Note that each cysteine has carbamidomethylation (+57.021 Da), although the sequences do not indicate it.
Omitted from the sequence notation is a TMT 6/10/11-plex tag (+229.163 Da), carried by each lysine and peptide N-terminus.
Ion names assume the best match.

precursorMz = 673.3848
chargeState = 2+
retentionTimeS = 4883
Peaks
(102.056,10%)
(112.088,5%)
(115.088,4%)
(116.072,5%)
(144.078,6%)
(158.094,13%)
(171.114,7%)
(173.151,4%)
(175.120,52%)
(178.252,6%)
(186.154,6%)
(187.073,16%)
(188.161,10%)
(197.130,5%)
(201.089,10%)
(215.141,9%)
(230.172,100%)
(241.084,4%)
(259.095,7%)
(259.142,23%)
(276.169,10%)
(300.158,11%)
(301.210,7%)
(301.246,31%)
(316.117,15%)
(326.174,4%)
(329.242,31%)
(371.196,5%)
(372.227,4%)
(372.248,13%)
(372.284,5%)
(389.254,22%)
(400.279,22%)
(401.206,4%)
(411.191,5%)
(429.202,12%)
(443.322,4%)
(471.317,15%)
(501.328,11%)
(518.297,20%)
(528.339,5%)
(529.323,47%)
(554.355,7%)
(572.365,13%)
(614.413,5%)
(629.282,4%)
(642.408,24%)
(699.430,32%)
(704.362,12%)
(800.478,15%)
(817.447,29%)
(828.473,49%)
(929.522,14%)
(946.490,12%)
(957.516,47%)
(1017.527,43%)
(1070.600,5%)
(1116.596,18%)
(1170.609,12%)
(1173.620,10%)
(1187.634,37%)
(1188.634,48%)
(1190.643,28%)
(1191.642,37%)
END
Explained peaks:
175.120: y1 +R
276.169: y2 +T
389.254: y3 +I
518.297: y4 +E
704.362: y6 +GE
817.447: y7 +L
946.490: y8 +E
1017.527: y9 +A
329.242: b1 +V
400.279: b2 +A
529.323: b3 +E
642.408: b4 +L
699.430: b5 +G
828.473: b6 +E
957.516: b7 +E
1070.600: b8 +I
158.094: y1-17
259.142: y2-17
372.227: y3-17
301.246: a1
372.284: a2
501.328: a3
614.413: a4
800.478: a6
929.522: a7
171.114: internal LG
187.073: internal GE
197.130: internal IT-18
201.089: internal AE
215.141: internal IT
241.084: internal EE-18
259.095: internal EE
300.158: internal ELG
316.117: internal GEE
371.196: internal AELG
429.202: internal ELGE
102.056: E immonium
112.088: R-17 immonium
230.172: cleaved tag
Suggested sequence: VAELGEEITR, 0.99
PTMs: only the fixed ones; Elemental formula: C55[13C]4H101N14[15N]O20; Calculated monoisotopic mass: 1344.7452 Da; Error: +7.3 ppm; Explained intensity: 72%; Backbone bonds with an ion: 9 of 9; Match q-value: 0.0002; Source protein: Hypoxanthine phosphoribosyltransferase (Dhaf_1437, B8FNW6); Protein positions: 19-28; Taxon: Desulfitobacterium hafniense

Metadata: The analysed material came from Desulfitobacterium hafniense DCB-2. Conditions of this sample: strain: DCB-2; material: cells; extract: OFF-Gel peptide fraction; fraction: 01. Digestion protease: trypsin. The mass spectrometer used was Orbitrap Fusion Lumos, with HCD as the fragmentation method.